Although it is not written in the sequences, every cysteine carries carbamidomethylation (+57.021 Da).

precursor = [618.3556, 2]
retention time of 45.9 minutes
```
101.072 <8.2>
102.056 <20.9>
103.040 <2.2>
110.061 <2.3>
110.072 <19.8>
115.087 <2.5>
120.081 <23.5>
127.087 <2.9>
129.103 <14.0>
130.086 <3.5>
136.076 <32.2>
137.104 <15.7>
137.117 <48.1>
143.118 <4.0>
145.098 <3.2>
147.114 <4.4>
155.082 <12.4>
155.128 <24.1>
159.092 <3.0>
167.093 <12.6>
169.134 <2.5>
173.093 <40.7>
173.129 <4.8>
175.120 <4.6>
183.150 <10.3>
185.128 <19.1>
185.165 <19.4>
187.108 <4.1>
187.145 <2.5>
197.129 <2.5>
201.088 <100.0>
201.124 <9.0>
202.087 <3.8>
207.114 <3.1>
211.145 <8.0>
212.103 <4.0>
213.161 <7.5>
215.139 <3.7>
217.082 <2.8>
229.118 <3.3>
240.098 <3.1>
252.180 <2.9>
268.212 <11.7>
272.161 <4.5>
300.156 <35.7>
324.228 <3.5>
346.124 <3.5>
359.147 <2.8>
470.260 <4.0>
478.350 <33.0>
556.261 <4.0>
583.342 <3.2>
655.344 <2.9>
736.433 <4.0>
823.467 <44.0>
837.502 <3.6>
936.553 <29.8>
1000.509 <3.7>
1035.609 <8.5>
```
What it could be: {"AEVLSEEPILK[Label:13C(6)15N(2)]": 0.99}
Modified residues: a heavy SILAC label on K11; Error: +5.4 ppm; Share of listed intensity explained: 65%; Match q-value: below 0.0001; Order taken from the database: A1-E2, P8-I9
Fragment annotation: {"imm E": 102.056, "y1-H2O": 137.117, "y1": 155.128, "a2": 173.093, "internal-LS-CO": 173.129, "internal-PI-CO": 183.150, "internal-VL-CO": 185.165, "b2": 201.088, "internal-LS": 201.124, "internal-PI": 211.145, "internal-VL": 213.161, "internal-SE": 217.082, "internal-EV": 229.118, "y2": 268.212, "a3": 272.161, "b3": 300.156, "internal-PIL": 324.228, "internal-SEE": 346.124, "y4": 478.350, "y6": 736.433, "y7": 823.467, "y8": 936.553}

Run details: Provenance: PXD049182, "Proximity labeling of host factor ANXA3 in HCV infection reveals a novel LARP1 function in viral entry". Experimental condition: organism: Homo sapiens; hepatitis C virus; strain: Huh7.5; material: cell lysate streptavidin pull-down; extract: biotinylated proteins, streptavidin enrichment, in-gel trypsin digest. Digestion enzyme: trypsin. Setup: Q Exactive, HCD.